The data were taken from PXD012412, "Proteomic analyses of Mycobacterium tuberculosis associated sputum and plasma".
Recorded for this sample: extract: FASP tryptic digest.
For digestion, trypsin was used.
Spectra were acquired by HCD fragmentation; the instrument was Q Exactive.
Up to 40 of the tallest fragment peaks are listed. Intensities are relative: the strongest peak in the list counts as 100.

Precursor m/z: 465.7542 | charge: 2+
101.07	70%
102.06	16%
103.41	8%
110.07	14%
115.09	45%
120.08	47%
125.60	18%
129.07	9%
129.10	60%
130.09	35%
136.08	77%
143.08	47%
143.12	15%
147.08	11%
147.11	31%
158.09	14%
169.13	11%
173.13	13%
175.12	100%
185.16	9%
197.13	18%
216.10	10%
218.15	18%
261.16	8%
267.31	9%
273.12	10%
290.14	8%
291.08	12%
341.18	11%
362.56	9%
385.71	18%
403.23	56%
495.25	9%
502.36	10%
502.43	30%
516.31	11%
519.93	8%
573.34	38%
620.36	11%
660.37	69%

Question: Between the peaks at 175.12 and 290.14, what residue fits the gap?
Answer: Subtraction gives 115.02, which matches the residue mass of aspartate (D) (115.03).

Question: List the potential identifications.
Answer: AAQSGILDR
How sure: 99%

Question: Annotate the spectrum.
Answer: [(101.07, "imm. Q"), (115.09, "a2"), (143.08, "b2"), (158.09, "y1-NH3"), (175.12, "y1"), (216.10, "int QS"), (273.12, "y2-NH3"), (290.14, "y2"), (385.71, "y7-H2O(2+)"), (403.23, "y3"), (516.31, "y4"), (573.34, "y5"), (660.37, "y6")]

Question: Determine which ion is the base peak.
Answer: The peak at m/z 175.12 belongs to y1, i.e. the last residue (R), charge 1+.

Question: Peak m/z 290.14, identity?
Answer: The signal at m/z 290.14 corresponds to y2, namely the last 2 residues (DR), charge 1+.

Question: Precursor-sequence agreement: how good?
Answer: Calc. m/z 465.7538, error +0.9 ppm.

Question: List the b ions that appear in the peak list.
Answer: b2.